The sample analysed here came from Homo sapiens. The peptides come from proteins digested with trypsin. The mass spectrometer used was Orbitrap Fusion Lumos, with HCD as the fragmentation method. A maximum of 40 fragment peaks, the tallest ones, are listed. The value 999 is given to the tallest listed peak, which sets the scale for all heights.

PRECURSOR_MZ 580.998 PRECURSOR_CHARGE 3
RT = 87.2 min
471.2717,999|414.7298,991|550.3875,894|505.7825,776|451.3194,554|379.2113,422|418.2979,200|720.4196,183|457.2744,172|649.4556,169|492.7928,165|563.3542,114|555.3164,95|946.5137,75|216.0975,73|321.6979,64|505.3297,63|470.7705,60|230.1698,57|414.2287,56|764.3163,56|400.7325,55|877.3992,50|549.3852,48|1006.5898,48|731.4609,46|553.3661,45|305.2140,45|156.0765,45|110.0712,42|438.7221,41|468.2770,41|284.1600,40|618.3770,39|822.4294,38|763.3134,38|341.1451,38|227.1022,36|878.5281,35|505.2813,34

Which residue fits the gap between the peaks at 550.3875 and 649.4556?
The gap equals 99.0681 and corresponds to valine (V), which has a residue mass of 99.0684.

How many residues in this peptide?
The peptide is 10 residues long.

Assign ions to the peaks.
m/z 451.32: y1
m/z 550.39: y2
m/z 649.46: y3
m/z 400.73: y4++
m/z 457.27: y5++
m/z 492.79: y6++
m/z 505.33: b2
m/z 321.70: b3++
m/z 379.21: b4++
m/z 414.73: b5++
m/z 471.27: b6++
m/z 110.07: immonium H
m/z 305.21: whole tag

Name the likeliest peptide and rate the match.
1) (tmtpro)-SLHDALC(triox)VVK(tmtpro) | 85%

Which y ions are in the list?
y1, y2, y3, y4, y5 and y6.

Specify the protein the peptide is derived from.
T-complex protein 1 subunit alpha (TCP1, P17987), residues 391 to 400.

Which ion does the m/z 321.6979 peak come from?
m/z 321.6979: b3++, the first 3 residues (SLH), charge 2+.